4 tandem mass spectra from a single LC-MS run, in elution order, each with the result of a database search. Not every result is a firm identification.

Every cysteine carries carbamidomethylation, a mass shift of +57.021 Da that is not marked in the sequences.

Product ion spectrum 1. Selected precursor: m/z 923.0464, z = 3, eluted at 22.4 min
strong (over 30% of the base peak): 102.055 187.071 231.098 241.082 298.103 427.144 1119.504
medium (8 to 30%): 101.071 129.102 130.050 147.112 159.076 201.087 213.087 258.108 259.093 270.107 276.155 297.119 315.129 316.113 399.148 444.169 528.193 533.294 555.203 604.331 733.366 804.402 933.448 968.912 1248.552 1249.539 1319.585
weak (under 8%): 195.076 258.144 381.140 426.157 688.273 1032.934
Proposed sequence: EEGEQEEGETEAEAEGEEAEAKEEK as its M+1 isotope - 90%
Bond coverage: 13 of 24
Explained peaks:
- internal-EG, 187.071
- a(1), 102.055
- a(2), 231.098
- b(2)-18, 241.082
- b(3)-18, 298.103
- y(10), 1119.504
- b(4)-18, 427.144
- internal-EQ, 258.108
- y(5), 604.331
- y(12), 1319.585
- internal-GEQ, 315.129
- internal-EG-28, 159.076
- b(2), 259.093
- y(2), 276.155
- internal-EA, 201.087
- y(1), 147.112
- y(11), 1248.552
- b(3), 316.113
- y(6), 733.366
- y(7), 804.402
- y(1)-18, 129.102
- internal-GEQ-18, 297.119
- immonium Q, 101.071
- b(5)-18, 555.203
- y(8), 933.448
- y(4), 533.294
- internal-EGEQ, 444.169
- y(19)^2+, 1032.934
- y(2)-18, 258.144

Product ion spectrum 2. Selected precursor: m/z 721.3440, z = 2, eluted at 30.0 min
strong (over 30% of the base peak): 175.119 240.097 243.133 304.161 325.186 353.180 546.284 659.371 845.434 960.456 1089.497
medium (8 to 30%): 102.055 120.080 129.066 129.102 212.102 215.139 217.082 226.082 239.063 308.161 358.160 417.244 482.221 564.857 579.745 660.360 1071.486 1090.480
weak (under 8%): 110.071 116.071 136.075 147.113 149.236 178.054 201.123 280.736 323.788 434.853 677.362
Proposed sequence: (-17.03)-QQIEDGEIEIER - 99%
Mass error: +0.1 ppm
Bond coverage: 9 of 11
Explained peaks:
- b(2), 240.097
- y(7), 845.434
- y(8), 960.456
- y(1), 175.119
- y(9), 1089.497
- y(5), 659.371
- b(3), 353.180
- a(3), 325.186
- y(2), 304.161
- internal-IE, 243.133
- y(4), 546.284
- y(9)-18, 1071.486
- y(3), 417.244
- internal-IED, 358.160
- immonium E, 102.055
- a(2), 212.102
- b(4), 482.221
- internal-IE-28, 215.139

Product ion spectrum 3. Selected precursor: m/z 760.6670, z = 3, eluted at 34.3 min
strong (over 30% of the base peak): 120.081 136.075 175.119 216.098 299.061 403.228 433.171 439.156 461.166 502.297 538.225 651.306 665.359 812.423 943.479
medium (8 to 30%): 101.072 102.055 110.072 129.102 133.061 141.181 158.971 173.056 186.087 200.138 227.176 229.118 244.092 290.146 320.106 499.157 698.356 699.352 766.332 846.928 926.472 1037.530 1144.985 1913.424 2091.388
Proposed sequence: DGEHVIDQGDDGDNFYVIDR as its M+1 isotope - 90%
Bond coverage: 12 of 19
Explained peaks:
- y(4), 502.297
- y(1), 175.119
- y(5), 665.359
- immonium F, 120.081
- immonium Y, 136.075
- y(3), 403.228
- b(5), 538.225
- internal-DQ-28, 216.098
- b(4), 439.156
- y(6), 812.423
- b(6), 651.306
- immonium H, 110.072
- y(2), 290.146
- b(7), 766.332
- b(2), 173.056
- y(7), 926.472
- internal-DQ, 244.092
- immonium E, 102.055
- internal-QG, 186.087
- immonium Q, 101.072
- internal-ID, 229.118

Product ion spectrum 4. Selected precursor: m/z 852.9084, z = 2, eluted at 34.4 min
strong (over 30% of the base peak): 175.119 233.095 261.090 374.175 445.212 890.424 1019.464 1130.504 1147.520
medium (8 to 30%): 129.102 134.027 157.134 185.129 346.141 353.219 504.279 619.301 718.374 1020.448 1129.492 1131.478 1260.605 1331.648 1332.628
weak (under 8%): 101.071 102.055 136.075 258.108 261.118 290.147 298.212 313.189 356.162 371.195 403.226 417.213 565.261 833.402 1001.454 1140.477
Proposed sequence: CVIALQEGDVDTLDR as its M+1 isotope - 80%; or CVIALQ(+0.98)EGDVDTLDR - 10%
The 1 Da shift has two readings: isotope or deamidation.
Explained peaks under the best match:
- y(8), 890.424
- y(9), 1019.464
- y(1), 175.119
- y(10)-17, 1130.504
- y(10), 1147.520
- y(4), 504.279
- y(11), 1260.605
- y(6), 718.374
- y(12), 1331.648
- internal-IA, 185.129
- y(5), 619.301
- internal-IA-28, 157.134
- internal-QE, 258.108
- y(2), 290.147
- immonium Q, 101.071
- y(9)-18, 1001.454
- immonium E, 102.055
- internal-ALQ, 313.189
- y(7), 833.402
- y(10)-18^2+, 565.261
- internal-IAL, 298.212
- y(3), 403.226
- internal-LQE, 371.195

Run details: The sample was obtained from Homo sapiens. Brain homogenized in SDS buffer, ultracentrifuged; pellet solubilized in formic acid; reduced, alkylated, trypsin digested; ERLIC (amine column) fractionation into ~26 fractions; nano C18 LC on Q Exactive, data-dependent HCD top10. The sample: run type: fraction series; material: post-mortem brain tissue; clinical group: dementia; fraction: ERLIC fraction 20. Digestion protease: trypsin. Frag. method: HCD.